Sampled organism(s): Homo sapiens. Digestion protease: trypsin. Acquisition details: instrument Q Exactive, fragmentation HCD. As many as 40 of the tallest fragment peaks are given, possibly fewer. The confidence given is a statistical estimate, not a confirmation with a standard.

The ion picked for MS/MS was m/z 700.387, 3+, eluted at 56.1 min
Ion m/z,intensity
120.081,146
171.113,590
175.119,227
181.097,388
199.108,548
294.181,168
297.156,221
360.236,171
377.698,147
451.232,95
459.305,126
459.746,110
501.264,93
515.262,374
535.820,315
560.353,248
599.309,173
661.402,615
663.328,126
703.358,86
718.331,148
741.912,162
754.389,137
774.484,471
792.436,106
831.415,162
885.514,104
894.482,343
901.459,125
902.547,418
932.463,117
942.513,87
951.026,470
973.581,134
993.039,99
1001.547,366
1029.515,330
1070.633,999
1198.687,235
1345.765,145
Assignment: PTLGFTHFQPAQLTTVGKR
Confidence in the match: firm
Modifications: none; Elemental formula: C96H151N27O26; Share of listed intensity explained: 92%; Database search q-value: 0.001; Protein: Adenylosuccinate lyase (ADSL, P30566); Protein's organism: Homo sapiens; Residues whose order the peaks leave open: G4-F5, G17-K18
Explained peaks:
* 175.12 = y1
* 360.24 = y3
* 459.31 = y4
* 560.35 = y5
* 661.40 = y6
* 774.48 = y7
* 902.55 = y8
* 973.58 = y9
* 1070.63 = y10
* 535.82 = y10++
* 1198.69 = y11
* 1345.77 = y12
* 741.91 = y13++
* 792.44 = y14++
* 894.48 = y16++
* 951.03 = y17++
* 1001.55 = y18++
* 199.11 = b2
* 754.39 = b7
* 377.70 = b7++
* 901.46 = b8
* 451.23 = b8++
* 1029.52 = b9
* 515.26 = b9++
* 599.31 = b11++
* 885.51 = y8-NH3
* 942.51 = y17-NH3++
* 993.04 = y18-NH3++
* 181.10 = b2-H2O
* 294.18 = b3-H2O
* 171.11 = a2
* 297.16 = int QPA
* 120.08 = imm. F